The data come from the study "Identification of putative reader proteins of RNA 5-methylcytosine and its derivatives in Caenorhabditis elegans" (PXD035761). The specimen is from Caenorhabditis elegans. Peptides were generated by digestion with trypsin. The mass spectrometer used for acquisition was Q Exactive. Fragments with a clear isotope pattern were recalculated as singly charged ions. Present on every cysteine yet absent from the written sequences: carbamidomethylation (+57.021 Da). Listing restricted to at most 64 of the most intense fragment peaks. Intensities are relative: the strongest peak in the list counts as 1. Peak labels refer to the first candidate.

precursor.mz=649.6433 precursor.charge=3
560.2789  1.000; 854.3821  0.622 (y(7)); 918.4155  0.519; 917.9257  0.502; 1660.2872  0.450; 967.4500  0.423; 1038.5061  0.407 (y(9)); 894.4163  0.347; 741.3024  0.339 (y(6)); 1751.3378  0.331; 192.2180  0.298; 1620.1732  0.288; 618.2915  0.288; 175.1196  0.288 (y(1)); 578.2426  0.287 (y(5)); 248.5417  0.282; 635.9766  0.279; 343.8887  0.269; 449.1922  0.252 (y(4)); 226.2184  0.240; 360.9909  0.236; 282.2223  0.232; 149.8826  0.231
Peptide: LSNQQSNHALLYECGGR
How sure: highly likely
Calculated monoisotopic mass: 1945.9065 Da
Mass error: +0.8 ppm
Explained intensity: 26%
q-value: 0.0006
Organism: Caenorhabditis elegans
Neutral mass: 1945.908 Da